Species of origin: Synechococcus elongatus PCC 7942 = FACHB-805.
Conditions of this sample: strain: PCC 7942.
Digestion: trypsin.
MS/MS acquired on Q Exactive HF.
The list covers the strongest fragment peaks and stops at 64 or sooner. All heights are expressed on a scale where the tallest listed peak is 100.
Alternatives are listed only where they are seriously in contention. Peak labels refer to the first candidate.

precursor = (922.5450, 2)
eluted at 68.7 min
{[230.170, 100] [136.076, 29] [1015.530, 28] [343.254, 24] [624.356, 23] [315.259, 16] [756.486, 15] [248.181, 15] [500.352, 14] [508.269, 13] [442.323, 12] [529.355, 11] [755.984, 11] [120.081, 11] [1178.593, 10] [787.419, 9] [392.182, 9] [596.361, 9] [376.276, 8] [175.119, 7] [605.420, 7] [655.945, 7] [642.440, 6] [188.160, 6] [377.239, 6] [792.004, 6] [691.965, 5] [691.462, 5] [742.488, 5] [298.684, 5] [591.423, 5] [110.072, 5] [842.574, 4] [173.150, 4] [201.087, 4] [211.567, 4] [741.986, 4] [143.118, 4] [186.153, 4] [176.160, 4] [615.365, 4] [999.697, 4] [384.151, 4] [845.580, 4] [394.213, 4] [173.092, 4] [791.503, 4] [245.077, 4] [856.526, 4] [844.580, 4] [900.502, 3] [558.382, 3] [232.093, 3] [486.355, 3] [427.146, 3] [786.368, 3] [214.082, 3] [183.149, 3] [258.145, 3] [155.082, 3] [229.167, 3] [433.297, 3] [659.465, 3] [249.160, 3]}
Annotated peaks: 343.254 = b1, 442.323 = b2, 529.355 = b3, 642.440 = b4, 999.697 = b5, 605.420 = b7++, 655.945 = b8++, 691.462 = b9++, 755.984 = b10++, 791.503 = b11++, 245.077 = y2-H2O, 315.259 = a1, 230.170 = cleaved tag, 691.965 = b9++ isotope, 756.486 = b10++ isotope, 792.004 = b11++ isotope
Proposed peptide: [TMT6plex]-IVSIK[TMT6plex]PLTAEAED
How sure: very strong, 99%
Modifications: a TMT 6/10/11-plex tag on the N-terminus and a TMT 6/10/11-plex tag on K5; Formula: C77[13C]8H144N16[15N]2O26; Theoretical neutral mass: 1843.0708 Da; Error: +2.5 ppm; Intensity explained: 43%; Bond coverage: 10 of 12; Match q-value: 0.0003; Organism: Synechococcus elongatus; Observed mass: 1843.075 Da